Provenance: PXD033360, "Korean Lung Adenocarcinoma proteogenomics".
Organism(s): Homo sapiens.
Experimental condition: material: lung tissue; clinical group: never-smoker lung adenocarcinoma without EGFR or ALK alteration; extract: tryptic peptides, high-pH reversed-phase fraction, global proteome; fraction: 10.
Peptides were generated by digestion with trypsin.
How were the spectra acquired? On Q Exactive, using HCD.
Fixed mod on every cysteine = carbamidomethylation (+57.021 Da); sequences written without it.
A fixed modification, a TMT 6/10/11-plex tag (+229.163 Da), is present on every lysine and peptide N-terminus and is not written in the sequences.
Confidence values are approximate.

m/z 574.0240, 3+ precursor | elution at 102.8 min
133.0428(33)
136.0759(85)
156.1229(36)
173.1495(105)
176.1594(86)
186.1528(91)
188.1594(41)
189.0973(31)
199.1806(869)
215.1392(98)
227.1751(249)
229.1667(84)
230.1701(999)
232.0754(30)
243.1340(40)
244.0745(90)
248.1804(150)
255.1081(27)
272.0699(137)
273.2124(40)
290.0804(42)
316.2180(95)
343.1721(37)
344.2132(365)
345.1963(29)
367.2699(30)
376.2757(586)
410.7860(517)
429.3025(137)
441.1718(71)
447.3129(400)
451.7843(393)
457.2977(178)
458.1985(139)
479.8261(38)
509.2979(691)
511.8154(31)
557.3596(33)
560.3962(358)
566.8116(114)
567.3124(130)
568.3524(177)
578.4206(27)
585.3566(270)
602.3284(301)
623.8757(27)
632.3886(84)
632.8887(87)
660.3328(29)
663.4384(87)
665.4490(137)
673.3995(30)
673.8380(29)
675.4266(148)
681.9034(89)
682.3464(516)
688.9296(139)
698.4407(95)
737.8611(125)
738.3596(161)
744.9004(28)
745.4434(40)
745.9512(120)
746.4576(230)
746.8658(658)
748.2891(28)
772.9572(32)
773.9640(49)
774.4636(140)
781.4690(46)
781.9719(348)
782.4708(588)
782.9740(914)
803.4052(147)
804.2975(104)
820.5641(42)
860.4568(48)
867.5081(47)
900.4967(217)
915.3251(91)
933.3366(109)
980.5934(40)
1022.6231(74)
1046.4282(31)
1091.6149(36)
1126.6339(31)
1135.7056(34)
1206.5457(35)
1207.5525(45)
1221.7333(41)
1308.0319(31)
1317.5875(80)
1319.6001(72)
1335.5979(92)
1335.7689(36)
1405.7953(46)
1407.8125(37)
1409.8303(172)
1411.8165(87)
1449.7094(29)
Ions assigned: 376.28 -> y1, 367.27 -> y2++, 820.56 -> y3, 410.79 -> y3++, 1022.62 -> y5, 511.82 -> y5++, 1135.71 -> y6, 568.35 -> y6++, 632.39 -> y7++, 688.93 -> y8++, 344.21 -> b1, 457.30 -> b2, 585.36 -> b3, 698.44 -> b4, 900.50 -> b6, 623.88 -> y7-NH3++, 316.22 -> a1, 429.30 -> a2, 557.36 -> a3, 230.17 -> intact tag, 632.89 -> y7++ isotope
Peptide: NIQLSDSKK (0.99)
Modified residues: only the fixed ones
Calculated monoisotopic mass: 1719.0499 Da
Mass error: +0.1 ppm
Explained intensity: 27%
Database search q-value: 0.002
Precursor neutral mass: 1719.050 Da
Cleavage: one end was not made by the enzyme
Residues whose order the peaks leave open: S5-D6